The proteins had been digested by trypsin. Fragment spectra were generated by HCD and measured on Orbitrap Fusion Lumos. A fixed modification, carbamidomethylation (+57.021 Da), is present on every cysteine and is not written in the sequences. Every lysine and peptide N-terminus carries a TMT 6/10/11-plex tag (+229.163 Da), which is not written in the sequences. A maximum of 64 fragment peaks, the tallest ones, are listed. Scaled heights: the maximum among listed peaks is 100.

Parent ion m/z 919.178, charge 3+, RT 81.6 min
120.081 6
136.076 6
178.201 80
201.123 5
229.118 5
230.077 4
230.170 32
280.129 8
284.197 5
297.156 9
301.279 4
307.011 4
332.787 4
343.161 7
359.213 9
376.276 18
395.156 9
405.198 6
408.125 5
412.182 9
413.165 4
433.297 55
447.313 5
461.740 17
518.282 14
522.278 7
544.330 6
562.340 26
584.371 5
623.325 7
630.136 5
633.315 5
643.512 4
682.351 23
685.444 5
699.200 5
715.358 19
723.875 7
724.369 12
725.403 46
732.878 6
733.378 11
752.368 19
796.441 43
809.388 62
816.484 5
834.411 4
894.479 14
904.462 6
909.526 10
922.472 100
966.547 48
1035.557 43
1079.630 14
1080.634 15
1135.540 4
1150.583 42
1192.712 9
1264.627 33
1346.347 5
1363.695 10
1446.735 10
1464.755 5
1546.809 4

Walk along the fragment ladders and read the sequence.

Since the precursor at m/z 919.178 has charge 3+, its neutral mass is 2754.512 Da.

y series (read from the C-terminus; start 19.018, water plus a proton):
y1 376.276: +357.258 = K(+229.16)
y2 433.297: +57.021 = G
y3 562.340: +129.043 = E
y4 725.403: +163.063 = Y
y5 796.441: +71.038 = A
y6 909.526: +113.085 = L/I
y7 966.547: +57.021 = G
y8 1079.630: +113.083 = L/I
y9 1192.712: +113.082 = L/I
The gap from the last y ion to the whole peptide (MH+) is 1562.81, which corresponds to an unread stretch

The b-ion series, read from the N-terminus, with a start of 1.007 (one proton):
b1 359.213: +358.206 = E with the terminal +229.16
b2 522.278: +163.065 = Y
b3 623.325: +101.047 = T
b4 752.368: +129.043 = E
b5 809.388: +57.020 = G
b6 922.472: +113.084 = L/I
b7 1035.557: +113.085 = L/I
b8 1150.583: +115.026 = D
b9 1264.627: +114.044 = N
b10 1363.695: +99.068 = V
b11 1464.755: +101.060 = T

Joining the ladders at b 1464.755 and y 1192.712: 99.06 = V

Result: EYTEGLLDNVTVLIGIAYEGK, 2754.510 Da (calculated). These steps cannot tell L from I.

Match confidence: confident, 99%
Peak labels: [(136.076, "imm(Y)"), (201.123, "int. VT"), (229.118, "int. LD"), (230.077, "int. DN"), (230.170, "intact tag"), (284.197, "int. GLL"), (343.161, "int. LDN"), (359.213, "b1"), (376.276, "y1"), (433.297, "y2"), (522.278, "b2"), (544.330, "y3-H2O"), (562.340, "y3"), (623.325, "b3"), (724.369, "a4"), (725.403, "y4"), (752.368, "b4"), (796.441, "y5"), (809.388, "b5"), (894.479, "a6"), (904.462, "b6-H2O"), (909.526, "y6"), (922.472, "b6"), (966.547, "y7"), (1035.557, "b7"), (1079.630, "y8"), (1080.634, "y8 isotope"), (1150.583, "b8"), (1192.712, "y9"), (1264.627, "b9"), (1363.695, "b10"), (1446.735, "b11-H2O"), (1464.755, "b11")]